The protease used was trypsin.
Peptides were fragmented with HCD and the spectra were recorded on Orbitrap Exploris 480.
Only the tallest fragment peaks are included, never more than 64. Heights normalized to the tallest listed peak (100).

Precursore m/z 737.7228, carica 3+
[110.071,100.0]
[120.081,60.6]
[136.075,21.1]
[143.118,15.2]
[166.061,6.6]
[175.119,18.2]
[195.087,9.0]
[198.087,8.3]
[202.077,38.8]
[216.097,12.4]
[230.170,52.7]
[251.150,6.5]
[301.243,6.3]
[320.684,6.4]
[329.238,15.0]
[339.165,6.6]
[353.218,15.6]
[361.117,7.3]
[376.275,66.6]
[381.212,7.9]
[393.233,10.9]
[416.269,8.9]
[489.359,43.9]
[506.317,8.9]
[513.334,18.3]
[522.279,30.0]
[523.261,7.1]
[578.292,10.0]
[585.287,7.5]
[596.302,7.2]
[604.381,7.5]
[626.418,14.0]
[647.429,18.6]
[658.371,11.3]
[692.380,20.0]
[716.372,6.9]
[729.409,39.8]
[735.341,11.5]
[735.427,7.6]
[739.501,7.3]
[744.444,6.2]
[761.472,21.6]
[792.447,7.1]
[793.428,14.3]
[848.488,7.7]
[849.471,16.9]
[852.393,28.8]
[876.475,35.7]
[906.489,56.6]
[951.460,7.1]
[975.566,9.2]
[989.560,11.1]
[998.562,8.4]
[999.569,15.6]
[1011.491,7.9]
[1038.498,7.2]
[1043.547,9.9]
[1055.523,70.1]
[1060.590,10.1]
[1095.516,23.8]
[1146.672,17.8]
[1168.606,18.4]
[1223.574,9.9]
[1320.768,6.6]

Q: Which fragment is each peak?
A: y(1) 376.275, y(2) 489.359, y(3) 604.381, y(4) 735.427, y(5) 792.447, y(6) 849.471, y(7) 906.489, y(8) 1043.547, y(8)++ 522.279, b(1) 393.233, b(2) 506.317, b(4) 692.380, b(5) 793.428, b(7) 1055.523, b(8) 1168.606, int HG 195.087, int IH 251.150, int GGMD 361.117, immonium H 110.071, immonium F 120.081, immonium Y 136.075, whole tag 230.170

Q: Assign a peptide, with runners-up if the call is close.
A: [+229.1629]-YLGETFDIHGGGMDLK[+229.1629]
Certainty: 0.99
Runners-up: -